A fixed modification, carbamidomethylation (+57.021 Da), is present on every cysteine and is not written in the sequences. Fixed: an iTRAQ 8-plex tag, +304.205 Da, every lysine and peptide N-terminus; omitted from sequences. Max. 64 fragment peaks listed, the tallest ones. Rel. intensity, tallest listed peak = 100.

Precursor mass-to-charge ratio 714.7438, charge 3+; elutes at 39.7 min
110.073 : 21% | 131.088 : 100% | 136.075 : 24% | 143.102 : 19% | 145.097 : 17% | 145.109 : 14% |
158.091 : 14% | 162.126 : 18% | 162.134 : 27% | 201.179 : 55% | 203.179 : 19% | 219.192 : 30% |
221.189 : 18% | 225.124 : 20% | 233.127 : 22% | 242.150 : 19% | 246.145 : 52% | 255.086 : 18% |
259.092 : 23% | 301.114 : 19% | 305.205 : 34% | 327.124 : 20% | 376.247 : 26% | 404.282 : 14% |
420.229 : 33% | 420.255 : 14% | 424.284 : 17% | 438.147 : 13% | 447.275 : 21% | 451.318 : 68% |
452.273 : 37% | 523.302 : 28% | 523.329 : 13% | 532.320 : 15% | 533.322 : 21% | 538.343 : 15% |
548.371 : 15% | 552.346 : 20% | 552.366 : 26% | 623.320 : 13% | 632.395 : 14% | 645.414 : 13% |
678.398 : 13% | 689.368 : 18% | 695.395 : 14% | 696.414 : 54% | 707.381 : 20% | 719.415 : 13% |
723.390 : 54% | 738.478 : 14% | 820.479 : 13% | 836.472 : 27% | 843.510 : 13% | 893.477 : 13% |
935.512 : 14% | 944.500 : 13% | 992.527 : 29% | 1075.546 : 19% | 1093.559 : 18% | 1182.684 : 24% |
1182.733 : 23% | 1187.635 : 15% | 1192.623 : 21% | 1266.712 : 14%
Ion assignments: y1 = 451.318 | y2 = 552.366 | y4 = 738.478 | b2 = 533.322 | b4 = 707.381 | b5 = 820.479 | b7 = 992.527 | b8 = 1093.559 | b9 = 1192.623 | b4-H2O = 689.368 | b8-H2O = 1075.546
Suggested sequence: DLSSIGDTVVISVTK (99%)
Modifications: only the fixed ones; Theoretical neutral mass: 2141.2405 Da; Precursor error: -14.4 ppm; Share of listed intensity explained: 18%; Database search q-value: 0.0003

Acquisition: Species: Arachis hypogaea. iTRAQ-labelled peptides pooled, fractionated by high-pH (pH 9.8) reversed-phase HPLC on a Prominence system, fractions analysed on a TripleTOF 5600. The protease used was trypsin. Data acquired on TripleTOF 5600.